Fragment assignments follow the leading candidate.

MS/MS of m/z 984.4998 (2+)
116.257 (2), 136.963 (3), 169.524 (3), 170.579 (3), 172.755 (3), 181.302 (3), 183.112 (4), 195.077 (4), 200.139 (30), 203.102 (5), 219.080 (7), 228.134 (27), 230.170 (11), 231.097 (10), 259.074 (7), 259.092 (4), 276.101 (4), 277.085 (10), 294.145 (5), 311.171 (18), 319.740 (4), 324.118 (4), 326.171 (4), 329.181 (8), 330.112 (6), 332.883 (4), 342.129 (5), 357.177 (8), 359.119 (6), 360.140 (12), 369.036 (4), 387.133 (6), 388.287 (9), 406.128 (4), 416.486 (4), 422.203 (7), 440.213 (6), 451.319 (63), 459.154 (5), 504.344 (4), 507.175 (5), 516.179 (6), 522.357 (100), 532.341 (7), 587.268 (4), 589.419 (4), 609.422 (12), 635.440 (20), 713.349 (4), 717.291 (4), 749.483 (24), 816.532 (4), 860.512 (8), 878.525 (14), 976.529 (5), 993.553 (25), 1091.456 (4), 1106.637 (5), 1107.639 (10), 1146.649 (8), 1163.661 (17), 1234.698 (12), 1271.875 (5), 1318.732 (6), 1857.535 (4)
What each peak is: 200.14 = a2, 203.10 = TE-28 internal, 219.08 = M[+15.9949]A internal, 228.13 = b2, 231.10 = TE internal, 259.07 = EM[+15.9949]-18 internal, 259.09 = EE internal, 276.10 = M[+15.9949]AG internal, 277.09 = EM[+15.9949] internal, 311.17 = b3-18, 329.18 = b3, 342.13 = TEE-18 internal, 357.18 = ENI internal, 359.12 = DEN internal, 360.14 = TEE internal, 406.13 = EEM[+15.9949] internal, 440.21 = b4-18, 451.32 = y1, 504.34 = y2-18, 507.18 = TEEM[+15.9949] internal, 522.36 = y2, 587.27 = b5, 635.44 = y3, 749.48 = y4, 860.51 = y5-18, 878.53 = y5, 976.53 = y6-17, 993.55 = y6, 1106.64 = y7, 1163.66 = y8, 1234.70 = y9
Top hit: NLTEEM[+15.9949]AGLDENIAK[+304.2071]
Reliability: 0.99
Not ruled out: none found
Modifications: oxidation on M6 and a TMTpro tag on K15 | Molecular formula: C76[13C]7H139N19[15N]2O31S | Precursor mass error: +0.4 ppm | Matched intensity: 73% | Backbone bonds with an ion: 12 of 14 | Measured neutral mass: 1966.985 Da | Order not shown by the fragments: N1-L2

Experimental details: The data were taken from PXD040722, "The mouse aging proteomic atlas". Sampled organism(s): Mus musculus. Sample details: strain: C57BL/6J; genotype: wild type; mixed in run: ages 6, 15, 24 and 30 months. Proteins were cut into peptides with trypsin. Recorded on Orbitrap Fusion Lumos.